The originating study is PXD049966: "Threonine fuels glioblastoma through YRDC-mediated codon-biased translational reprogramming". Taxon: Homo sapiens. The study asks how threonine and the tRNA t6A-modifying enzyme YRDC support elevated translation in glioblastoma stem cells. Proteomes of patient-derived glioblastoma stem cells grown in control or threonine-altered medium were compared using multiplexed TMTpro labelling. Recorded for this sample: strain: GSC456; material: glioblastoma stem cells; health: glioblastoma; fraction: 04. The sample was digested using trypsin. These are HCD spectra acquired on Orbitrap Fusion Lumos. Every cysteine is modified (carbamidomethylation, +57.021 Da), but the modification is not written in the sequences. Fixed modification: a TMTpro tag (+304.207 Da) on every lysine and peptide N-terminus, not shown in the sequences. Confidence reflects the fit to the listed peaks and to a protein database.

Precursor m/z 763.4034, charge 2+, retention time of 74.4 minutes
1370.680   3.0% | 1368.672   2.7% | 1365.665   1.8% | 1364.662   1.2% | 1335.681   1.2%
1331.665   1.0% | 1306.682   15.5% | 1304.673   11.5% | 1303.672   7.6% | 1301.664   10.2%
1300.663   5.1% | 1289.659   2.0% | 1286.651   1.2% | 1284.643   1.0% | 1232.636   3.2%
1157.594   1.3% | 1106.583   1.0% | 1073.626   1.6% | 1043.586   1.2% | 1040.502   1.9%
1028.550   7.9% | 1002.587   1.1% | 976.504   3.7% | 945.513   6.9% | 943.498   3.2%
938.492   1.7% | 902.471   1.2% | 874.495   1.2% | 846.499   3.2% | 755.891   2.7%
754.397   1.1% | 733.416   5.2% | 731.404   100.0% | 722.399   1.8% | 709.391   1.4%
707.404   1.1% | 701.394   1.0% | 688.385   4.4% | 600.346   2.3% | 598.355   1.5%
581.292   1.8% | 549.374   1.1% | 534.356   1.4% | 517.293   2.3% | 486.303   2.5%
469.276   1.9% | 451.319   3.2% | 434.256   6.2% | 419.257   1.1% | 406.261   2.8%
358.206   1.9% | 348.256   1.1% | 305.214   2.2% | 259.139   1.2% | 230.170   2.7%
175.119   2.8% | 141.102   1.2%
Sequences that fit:
1. EM(+15.99)PFTNPLTR	90%
Modifications: oxidation on M2 | Molecular formula: C61[13C]7H109N15[15N]2O20S | Mass error: -0.6 ppm | Backbone bonds with an ion: 6 of 9 | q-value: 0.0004 | Source protein: Acyl-CoA dehydrogenase family member 10 (ACAD10, Q6JQN1) | Location: 607-616 | Taxon: Homo sapiens | Precursor neutral mass: 1524.792 Da
Identified fragments:
1370.680   3.0% unknown | 1368.672   2.7% unknown | 1365.665   1.8% unknown | 1364.662   1.2% unknown | 1335.681   1.2% unknown
1331.665   1.0% unknown | 1306.682   15.5% unknown | 1304.673   11.5% unknown | 1303.672   7.6% unknown | 1301.664   10.2% unknown
1300.663   5.1% unknown | 1289.659   2.0% unknown | 1286.651   1.2% unknown | 1284.643   1.0% unknown | 1232.636   3.2% b8-H2O
1157.594   1.3% unknown | 1106.583   1.0% unknown | 1073.626   1.6% unknown | 1043.586   1.2% unknown | 1040.502   1.9% b6
1028.550   7.9% y9-CH4SO | 1002.587   1.1% unknown | 976.504   3.7% b6-CH4SO | 945.513   6.9% y8 | 943.498   3.2% unknown
938.492   1.7% unknown | 902.471   1.2% unknown | 874.495   1.2% unknown | 846.499   3.2% unknown | 755.891   2.7% unknown
754.397   1.1% precursor-H2O^2 | 733.416   5.2% unknown | 731.404   100.0% precursor-CH4SO^2 | 722.399   1.8% unknown | 709.391   1.4% unknown
707.404   1.1% unknown | 701.394   1.0% y6 | 688.385   4.4% unknown | 600.346   2.3% y5 | 598.355   1.5% unknown
581.292   1.8% b2 | 549.374   1.1% unknown | 534.356   1.4% unknown | 517.293   2.3% b2-CH4SO | 486.303   2.5% y4
469.276   1.9% y4-NH3 | 451.319   3.2% unknown | 434.256   6.2% b1 | 419.257   1.1% unknown | 406.261   2.8% a1
358.206   1.9% unknown | 348.256   1.1% unknown | 305.214   2.2% cleaved tag | 259.139   1.2% y2-NH3 | 230.170   2.7% unknown
175.119   2.8% y1 | 141.102   1.2% unknown